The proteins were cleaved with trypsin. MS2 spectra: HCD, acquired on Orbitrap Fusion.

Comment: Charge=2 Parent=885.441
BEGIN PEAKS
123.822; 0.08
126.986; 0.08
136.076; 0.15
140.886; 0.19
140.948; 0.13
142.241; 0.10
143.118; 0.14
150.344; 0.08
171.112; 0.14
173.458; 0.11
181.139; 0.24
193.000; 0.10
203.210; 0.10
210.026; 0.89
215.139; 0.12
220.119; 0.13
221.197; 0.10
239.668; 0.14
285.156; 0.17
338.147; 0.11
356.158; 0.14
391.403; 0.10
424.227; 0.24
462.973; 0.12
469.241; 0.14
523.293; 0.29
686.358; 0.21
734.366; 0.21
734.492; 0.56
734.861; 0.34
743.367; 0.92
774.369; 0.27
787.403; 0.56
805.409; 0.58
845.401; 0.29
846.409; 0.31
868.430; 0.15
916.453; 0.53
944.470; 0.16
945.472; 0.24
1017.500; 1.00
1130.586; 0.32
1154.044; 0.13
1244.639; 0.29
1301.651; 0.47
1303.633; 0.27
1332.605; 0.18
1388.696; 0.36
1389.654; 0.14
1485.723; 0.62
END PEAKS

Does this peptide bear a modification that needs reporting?
Yes, the peptide bears a heavy SILAC label on R16.

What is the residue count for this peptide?
Number of residues: 16.

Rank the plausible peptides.
VANPSGNLTETYVQDR[+6.0201], probability 0.99

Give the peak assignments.
y1: 181.139
y3: 424.227
y4: 523.293
y5: 686.358
y6: 787.403
y7: 916.453
y8: 1017.500
y9: 1130.586
y10: 1244.639
y11: 1301.651
y12: 1388.696
y13: 1485.723
y13^2+: 743.367
b2: 171.112
b3: 285.156
b5: 469.241
y13-H2O^2+: 734.366
y13-NH3^2+: 734.861
a2: 143.118
int(LT): 215.139
int(NPSG): 356.158
Imm-Y: 136.076

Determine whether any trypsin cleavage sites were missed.
The peptide contains none.

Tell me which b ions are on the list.
b2, b3 and b5.